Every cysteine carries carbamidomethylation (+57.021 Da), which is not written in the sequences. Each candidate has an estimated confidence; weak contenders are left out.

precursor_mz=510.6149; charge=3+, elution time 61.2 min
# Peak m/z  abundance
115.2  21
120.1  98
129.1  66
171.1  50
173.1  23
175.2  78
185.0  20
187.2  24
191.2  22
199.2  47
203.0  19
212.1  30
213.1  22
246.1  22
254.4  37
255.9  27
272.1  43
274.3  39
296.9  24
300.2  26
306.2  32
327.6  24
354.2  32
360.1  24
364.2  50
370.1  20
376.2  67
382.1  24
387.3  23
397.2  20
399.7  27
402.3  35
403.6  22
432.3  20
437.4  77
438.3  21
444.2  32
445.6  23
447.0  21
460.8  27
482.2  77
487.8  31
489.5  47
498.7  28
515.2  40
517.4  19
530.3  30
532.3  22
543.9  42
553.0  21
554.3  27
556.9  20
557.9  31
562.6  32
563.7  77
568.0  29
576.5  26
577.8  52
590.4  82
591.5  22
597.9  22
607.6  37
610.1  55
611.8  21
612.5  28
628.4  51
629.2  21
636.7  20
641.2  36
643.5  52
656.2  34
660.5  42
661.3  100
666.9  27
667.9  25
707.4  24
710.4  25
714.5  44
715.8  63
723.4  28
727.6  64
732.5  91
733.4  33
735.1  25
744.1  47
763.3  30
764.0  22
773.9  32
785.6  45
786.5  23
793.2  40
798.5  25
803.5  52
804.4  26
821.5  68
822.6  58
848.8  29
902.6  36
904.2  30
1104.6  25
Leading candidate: IQDSALVAAATLSNR [99%]
Modified residues: none
Elemental formula: C64H112N20O23
Monoisotopic mass: 1528.8209 Da
Error: +1.3 ppm
Matched intensity: 28%
Backbone bonds with an ion: 10 of 14
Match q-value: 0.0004
Protein match: Chaperone protein ClpB (clpB, B7L2I0)
Protein positions: 366-380
Species: Methylorubrum extorquens
Measured neutral mass: 1528.823 Da
Order not shown by the fragments: I1-S4, S13-N14
Annotated peaks: 175.2 y1; 364.2 b7++; 376.2 y3; 402.3 y8++; 444.2 b4; 489.5 y4; 515.2 b5; 543.9 y11++; 577.8 b12++; 590.4 y5; 591.5 y5 iso1; 612.5 b13-H2O++; 628.4 b6; 629.2 b6 iso1; 661.3 y6; 732.5 y7; 733.4 y7 iso1; 798.5 b8; 803.5 y8; 804.4 y8 iso1; 902.6 y9

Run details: Sample source (organism): Methylorubrum extorquens PA1. Sample details: strain: PA1; material: bacterial cells. Enzyme used for proteolysis: trypsin. Recorded with HCD fragmentation (instrument: Orbitrap Fusion). Fragment m/z values are accurate only to about 0.5.